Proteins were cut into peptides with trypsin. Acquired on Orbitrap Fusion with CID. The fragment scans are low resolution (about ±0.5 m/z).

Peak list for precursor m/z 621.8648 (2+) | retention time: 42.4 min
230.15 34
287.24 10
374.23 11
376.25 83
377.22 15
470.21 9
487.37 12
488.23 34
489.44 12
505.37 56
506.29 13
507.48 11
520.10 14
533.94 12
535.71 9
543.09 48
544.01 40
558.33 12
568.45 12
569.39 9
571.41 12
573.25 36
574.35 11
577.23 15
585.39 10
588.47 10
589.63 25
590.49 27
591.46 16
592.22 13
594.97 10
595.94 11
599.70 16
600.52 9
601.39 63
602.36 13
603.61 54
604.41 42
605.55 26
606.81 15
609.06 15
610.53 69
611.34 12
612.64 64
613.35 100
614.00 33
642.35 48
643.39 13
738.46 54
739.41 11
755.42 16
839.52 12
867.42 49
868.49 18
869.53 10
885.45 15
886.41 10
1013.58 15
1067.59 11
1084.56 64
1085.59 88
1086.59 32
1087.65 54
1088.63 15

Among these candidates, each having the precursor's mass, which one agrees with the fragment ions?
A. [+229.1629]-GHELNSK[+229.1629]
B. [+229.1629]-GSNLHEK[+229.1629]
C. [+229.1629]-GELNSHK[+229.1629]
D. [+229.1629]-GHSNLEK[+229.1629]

(B)
Matched b and y ion counts: 4 for A, 11 for B, 5 for C and 5 for D.

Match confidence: 0.99
Fragment annotation: {"376.25": "y1", "505.37": "y2", "642.35": "y3", "755.42": "y4", "869.53": "y5", "287.24": "b1", "374.23": "b2", "488.23": "b3", "601.39": "b4", "738.46": "b5", "867.42": "b6", "470.21": "b3-H2O", "612.64": "parent-H2O 2+", "377.22": "y1 iso1", "506.29": "y2 iso1", "602.36": "b4 iso1", "643.39": "y3 iso1", "739.41": "b5 iso1", "868.49": "b6 iso1"}